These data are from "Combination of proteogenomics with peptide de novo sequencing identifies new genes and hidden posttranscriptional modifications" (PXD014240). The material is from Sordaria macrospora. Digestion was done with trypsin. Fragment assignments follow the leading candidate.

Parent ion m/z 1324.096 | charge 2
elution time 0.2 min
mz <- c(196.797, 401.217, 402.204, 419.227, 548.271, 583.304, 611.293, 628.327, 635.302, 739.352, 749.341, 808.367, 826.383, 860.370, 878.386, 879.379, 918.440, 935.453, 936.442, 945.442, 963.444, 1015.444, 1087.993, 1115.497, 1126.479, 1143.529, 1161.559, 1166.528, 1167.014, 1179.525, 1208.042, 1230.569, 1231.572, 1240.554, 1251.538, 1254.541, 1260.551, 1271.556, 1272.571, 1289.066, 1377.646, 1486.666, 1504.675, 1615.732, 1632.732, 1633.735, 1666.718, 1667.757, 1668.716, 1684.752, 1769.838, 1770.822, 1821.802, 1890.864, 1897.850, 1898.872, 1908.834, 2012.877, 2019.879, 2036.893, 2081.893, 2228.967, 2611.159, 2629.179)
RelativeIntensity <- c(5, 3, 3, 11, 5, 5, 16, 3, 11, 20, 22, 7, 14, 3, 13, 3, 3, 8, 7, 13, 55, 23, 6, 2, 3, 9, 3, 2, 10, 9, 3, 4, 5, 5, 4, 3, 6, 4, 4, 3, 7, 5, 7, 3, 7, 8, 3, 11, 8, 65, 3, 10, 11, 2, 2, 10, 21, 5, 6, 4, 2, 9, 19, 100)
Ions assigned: 419.227 [y4+]; 548.271 [y5+]; 635.302 [y6+]; 749.341 [y7+]; 878.386 [y8+]; 1015.444 [y9+]; 1271.556 [y11+]; 1486.666 [y13+]; 1684.752 [y15+]; 1821.802 [y16+]; 1908.834 [y17+]; 2036.893 [y18+]; 1166.528 [y21++]; 611.293 [b6+]; 739.352 [b7+]; 826.383 [b8+]; 963.444 [b9+]; 1161.559 [b11+]; 1504.675 [b14+]; 1632.732 [b15+]; 1769.838 [b16+]; 1898.872 [b17+]; 2012.877 [b18+]; 2228.967 [b20+]; 401.217 [y4-H2O+]; 402.204 [y4-NH3+]; 860.370 [y8-H2O+]; 1126.479 [y10-NH3+]; 1254.541 [y11-NH3+]; 1666.718 [y15-H2O+]; 1667.757 [y15-NH3+]; 1890.864 [y17-H2O+]; 2019.879 [y18-NH3+]; 808.367 [b8-H2O+]; 945.442 [b9-H2O+]; 1143.529 [b11-H2O+]; 1230.569 [b12-H2O+]; 1231.572 [b12-NH3+]; 1615.732 [b15-NH3+]; 2081.893 [b19-H2O+]; 935.453 [a9+]; 1272.571 [y11+ iso1]; 1633.735 [b15+ iso1]
Peptide call: APFSAHQSHPTSQQQHENSEQGSK
Chance of being right: 99%
Not ruled out: none close
Elemental formula: C109H163N37O41
Calculated mass: 2646.1807 Da
Bonds covered: 14 of 23
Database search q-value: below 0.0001
From protein: Uncharacterized protein (SMACR_06294, A0A8S9A3K9)
Location: 57-80
Taxon: Sordaria macrospora
Measured neutral mass: 2646.177 Da